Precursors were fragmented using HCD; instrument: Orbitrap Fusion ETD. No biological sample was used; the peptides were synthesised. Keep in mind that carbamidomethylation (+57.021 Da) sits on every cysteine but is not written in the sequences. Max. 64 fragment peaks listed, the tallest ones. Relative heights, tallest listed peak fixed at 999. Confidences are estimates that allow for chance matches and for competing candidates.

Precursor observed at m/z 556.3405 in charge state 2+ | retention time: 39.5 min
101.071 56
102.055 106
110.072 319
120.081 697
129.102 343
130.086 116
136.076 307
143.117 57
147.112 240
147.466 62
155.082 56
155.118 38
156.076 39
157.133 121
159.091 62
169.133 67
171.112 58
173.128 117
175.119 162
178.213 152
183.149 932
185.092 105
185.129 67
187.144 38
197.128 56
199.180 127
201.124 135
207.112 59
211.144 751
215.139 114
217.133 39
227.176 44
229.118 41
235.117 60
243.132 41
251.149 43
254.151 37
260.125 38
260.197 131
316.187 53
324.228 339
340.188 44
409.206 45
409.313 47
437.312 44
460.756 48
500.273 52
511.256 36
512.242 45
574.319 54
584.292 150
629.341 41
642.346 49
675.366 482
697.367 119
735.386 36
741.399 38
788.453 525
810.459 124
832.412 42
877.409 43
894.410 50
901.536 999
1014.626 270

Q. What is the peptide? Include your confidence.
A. PLLLTNAELK
Reliability: 99%

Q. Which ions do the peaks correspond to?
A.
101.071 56 ?
102.055 106 immonium E
110.072 319 ?
120.081 697 ?
129.102 343 y1-H2O+
130.086 116 y1-NH3+
136.076 307 ?
143.117 57 ?
147.112 240 y1+
147.466 62 ?
155.082 56 ?
155.118 38 ?
156.076 39 ?
157.133 121 ?
159.091 62 ?
169.133 67 ?
171.112 58 ?
173.128 117 ?
175.119 162 ?
178.213 152 ?
183.149 932 a2+
185.092 105 ?
185.129 67 ?
187.144 38 int. LT-CO
197.128 56 int. LT-H2O
199.180 127 int. LL-CO
201.124 135 ?
207.112 59 ?
211.144 751 b2+
215.139 114 int. LT
217.133 39 ?
227.176 44 int. LL
229.118 41 ?
235.117 60 ?
243.132 41 int. EL
251.149 43 ?
254.151 37 ?
260.125 38 ?
260.197 131 y2+
316.187 53 ?
324.228 339 b3+
340.188 44 ?
409.206 45 ?
409.313 47 a4+
437.312 44 b4+
460.756 48 ?
500.273 52 ?
511.256 36 ?
512.242 45 ?
574.319 54 y5+
584.292 150 ?
629.341 41 ?
642.346 49 ?
675.366 482 y6+
697.367 119 ?
735.386 36 ?
741.399 38 ?
788.453 525 y7+
810.459 124 ?
832.412 42 ?
877.409 43 ?
894.410 50 ?
901.536 999 y8+
1014.626 270 y9+

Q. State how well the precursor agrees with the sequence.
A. The mass error is +1.4 ppm, as the calculated m/z is 556.3397.

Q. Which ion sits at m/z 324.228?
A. The peak at m/z 324.228 is b3+: the first 3 residues (PLL), charge 1+.

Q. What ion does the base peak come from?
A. Identity of m/z 901.536: y8+ - the last 8 residues (LLTNAELK), charge 1+.

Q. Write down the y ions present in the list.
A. y1, y2, y5, y6, y7, y8 and y9.